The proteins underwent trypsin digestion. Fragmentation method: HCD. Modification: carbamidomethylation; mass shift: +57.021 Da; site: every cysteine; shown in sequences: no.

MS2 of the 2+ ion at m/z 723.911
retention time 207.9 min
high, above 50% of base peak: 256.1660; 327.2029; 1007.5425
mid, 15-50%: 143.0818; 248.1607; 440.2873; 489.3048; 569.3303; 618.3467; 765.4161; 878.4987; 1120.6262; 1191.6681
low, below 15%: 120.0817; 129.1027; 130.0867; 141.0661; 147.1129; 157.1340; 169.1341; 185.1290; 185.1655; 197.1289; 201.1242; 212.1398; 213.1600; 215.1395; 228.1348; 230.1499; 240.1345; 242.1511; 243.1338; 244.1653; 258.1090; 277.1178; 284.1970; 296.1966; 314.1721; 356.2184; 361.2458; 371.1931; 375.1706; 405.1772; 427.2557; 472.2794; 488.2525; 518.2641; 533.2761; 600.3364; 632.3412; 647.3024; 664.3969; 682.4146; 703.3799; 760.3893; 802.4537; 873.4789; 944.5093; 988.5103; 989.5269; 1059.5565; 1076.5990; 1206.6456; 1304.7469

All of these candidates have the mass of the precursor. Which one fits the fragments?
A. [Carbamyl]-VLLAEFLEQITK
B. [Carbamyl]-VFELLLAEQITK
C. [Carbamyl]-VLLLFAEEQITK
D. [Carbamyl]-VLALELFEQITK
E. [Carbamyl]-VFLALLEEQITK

D, that is, [Carbamyl]-VLALELFEQITK.

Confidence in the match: almost certain, 99%
Assigned peaks:
mz,ion
120.0817,imm(F)
129.1027,y1-H2O
130.0867,y1-NH3
143.0818,b1
147.1129,y1
157.1340,int LA-CO
185.1290,int LA
197.1289,int IT-H2O
215.1395,int IT
230.1499,y2-H2O
242.1511,int QI
243.1338,int LE
248.1607,y2
256.1660,b2
258.1090,int EQ
277.1178,int FE
314.1721,int ALE
327.2029,b3
356.2184,int LEL
361.2458,y3
371.1931,int EQI
405.1772,int FEQ
427.2557,int LALE
440.2873,b4
472.2794,y4-NH3
489.3048,y4
518.2641,int LFEQ
569.3303,b5
600.3364,y5-H2O
618.3467,y5
682.4146,b6
765.4161,y6
878.4987,y7
989.5269,y8-H2O
1007.5425,y8
1120.6262,y9
1191.6681,y10
1304.7469,y11